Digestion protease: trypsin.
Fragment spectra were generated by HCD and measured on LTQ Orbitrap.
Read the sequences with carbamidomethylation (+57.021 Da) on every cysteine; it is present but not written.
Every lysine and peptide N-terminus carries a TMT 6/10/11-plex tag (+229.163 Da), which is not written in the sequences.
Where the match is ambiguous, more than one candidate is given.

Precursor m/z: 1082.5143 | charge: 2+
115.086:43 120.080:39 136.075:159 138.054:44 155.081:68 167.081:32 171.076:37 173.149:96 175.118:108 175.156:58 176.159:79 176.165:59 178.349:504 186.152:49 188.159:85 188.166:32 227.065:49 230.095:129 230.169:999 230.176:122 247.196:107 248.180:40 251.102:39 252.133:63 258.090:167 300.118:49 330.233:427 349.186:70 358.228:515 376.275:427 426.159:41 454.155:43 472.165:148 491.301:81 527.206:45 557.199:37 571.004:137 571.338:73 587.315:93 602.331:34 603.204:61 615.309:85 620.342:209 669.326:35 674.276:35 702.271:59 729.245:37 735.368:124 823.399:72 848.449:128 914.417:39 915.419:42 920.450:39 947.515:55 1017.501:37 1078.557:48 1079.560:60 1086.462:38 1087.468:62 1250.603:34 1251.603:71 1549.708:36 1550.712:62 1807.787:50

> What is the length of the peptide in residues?
It contains 15 residues.

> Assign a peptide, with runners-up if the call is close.
QPCPSDGDMVIDEDK
Confidence in the match: near certain

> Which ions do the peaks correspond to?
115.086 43 none
120.080 39 none
136.075 159 none
138.054 44 none
155.081 68 none
167.081 32 none
171.076 37 none
173.149 96 none
175.118 108 none
175.156 58 none
176.159 79 none
176.165 59 none
178.349 504 none
186.152 49 none
188.159 85 none
188.166 32 none
227.065 49 none
230.095 129 none
230.169 999 intact tag
230.176 122 none
247.196 107 none
248.180 40 none
251.102 39 none
252.133 63 none
258.090 167 none
300.118 49 internal PSD
330.233 427 a1+
349.186 70 none
358.228 515 b1+
376.275 427 y1+
426.159 41 none
454.155 43 none
472.165 148 internal PSDGD
491.301 81 y2+
527.206 45 none
557.199 37 internal PCPSD
571.004 137 none
571.338 73 none
587.315 93 a3+
602.331 34 y3-H2O+
603.204 61 internal PSDGDM
615.309 85 b3+
620.342 209 y3+
669.326 35 none
674.276 35 none
702.271 59 none
729.245 37 none
735.368 124 y4+
823.399 72 none
848.449 128 y5+
914.417 39 b6+
915.419 42 b6+ 13C
920.450 39 none
947.515 55 y6+
1017.501 37 none
1078.557 48 y7+
1079.560 60 y7+ 13C
1086.462 38 b8+
1087.468 62 none
1250.603 34 y9+
1251.603 71 none
1549.708 36 y12+
1550.712 62 y12+ 13C
1807.787 50 none

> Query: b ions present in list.
b1, b3, b6 and b8.

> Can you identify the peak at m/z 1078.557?
m/z 1078.557 represents y7+, namely the last 7 residues (MVIDEDK), charge 1+.

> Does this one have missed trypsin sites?
No missed sites.

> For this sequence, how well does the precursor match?
The mass error is -4.1 ppm, as the calculated m/z is 1082.5188.